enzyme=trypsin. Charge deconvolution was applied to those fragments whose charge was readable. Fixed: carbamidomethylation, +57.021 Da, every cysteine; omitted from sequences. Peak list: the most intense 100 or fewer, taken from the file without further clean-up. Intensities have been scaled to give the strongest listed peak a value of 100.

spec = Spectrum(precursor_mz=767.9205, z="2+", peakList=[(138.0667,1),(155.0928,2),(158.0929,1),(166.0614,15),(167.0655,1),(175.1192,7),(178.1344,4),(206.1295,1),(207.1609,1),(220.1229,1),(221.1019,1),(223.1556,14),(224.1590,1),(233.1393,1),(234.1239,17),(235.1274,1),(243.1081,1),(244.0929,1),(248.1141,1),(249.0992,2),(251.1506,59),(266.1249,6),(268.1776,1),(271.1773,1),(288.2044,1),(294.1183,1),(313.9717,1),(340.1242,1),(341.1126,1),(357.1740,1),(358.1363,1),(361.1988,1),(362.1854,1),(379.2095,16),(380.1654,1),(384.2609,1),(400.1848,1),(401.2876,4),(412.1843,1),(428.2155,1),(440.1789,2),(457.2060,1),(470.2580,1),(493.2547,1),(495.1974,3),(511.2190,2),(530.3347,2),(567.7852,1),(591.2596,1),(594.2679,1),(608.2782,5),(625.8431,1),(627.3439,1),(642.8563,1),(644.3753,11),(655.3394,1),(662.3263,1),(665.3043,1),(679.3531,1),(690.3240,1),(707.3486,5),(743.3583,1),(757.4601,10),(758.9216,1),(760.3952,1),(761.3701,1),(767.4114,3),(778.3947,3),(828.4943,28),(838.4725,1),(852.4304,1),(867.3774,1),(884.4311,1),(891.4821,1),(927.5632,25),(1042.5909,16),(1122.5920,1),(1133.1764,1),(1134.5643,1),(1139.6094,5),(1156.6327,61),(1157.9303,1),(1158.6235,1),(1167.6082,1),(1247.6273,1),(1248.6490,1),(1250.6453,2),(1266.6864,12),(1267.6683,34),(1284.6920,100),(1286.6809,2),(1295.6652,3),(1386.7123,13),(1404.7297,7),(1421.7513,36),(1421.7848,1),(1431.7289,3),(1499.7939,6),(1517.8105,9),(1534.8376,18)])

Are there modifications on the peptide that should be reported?
No.

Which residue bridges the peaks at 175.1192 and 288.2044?
Taking the difference yields 113.0852, in agreement with leucine or isoleucine (L/I), residue mass 113.0841.

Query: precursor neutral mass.
The calculation (m/z − 1.00728) × 2 returns 1533.826 Da.

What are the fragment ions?
158.09: y1-17
175.12: y1
223.16: a2
224.16: a2 isotope
233.14: b2-18
243.11: internal QN
244.09: internal NE
251.15: b2
266.12: internal HQ
271.18: y2-17
288.20: y2
358.14: internal QND
361.20: b3-18
362.19: b3-17
379.21: b3
380.17: internal HQN
384.26: y3-17
400.18: internal NDVA
401.29: y3
428.22: internal AINE
457.21: internal QNDV
470.26: internal INEL
493.25: b4
495.20: internal HQND
530.33: y4
567.79: b10^2+
608.28: b5
627.34: y5-17
642.86: y11^2+
644.38: y5
679.35: a6
690.32: b6-17
707.35: b6
757.46: y6
758.92: p-18^2+
828.49: y7
927.56: y8
1042.59: y9
1134.56: b10
1139.61: y10-17
1156.63: y10
1266.69: y11-18
1267.67: y11-17
1284.69: y11
1404.73: y12-17
1421.75: y12
1534.84: p

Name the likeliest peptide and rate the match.
* LHQNDVAINELIR - 0.99

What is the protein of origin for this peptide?
26S proteasome non-ATPase regulatory subunit 7 (LOC118273461, A0A9R0EN75, Spodoptera frugiperda), residues 104 to 116 (not unique: other genes encoding it, 2).

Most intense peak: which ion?
m/z 1284.6920 is y11: the last 11 residues (QNDVAINELIR), charge 1+.

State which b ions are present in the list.
b2, b3, b4, b5, b6 and b10.

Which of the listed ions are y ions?
y1, y2, y3, y4, y5, y6, y7, y8, y9, y10, y11 and y12.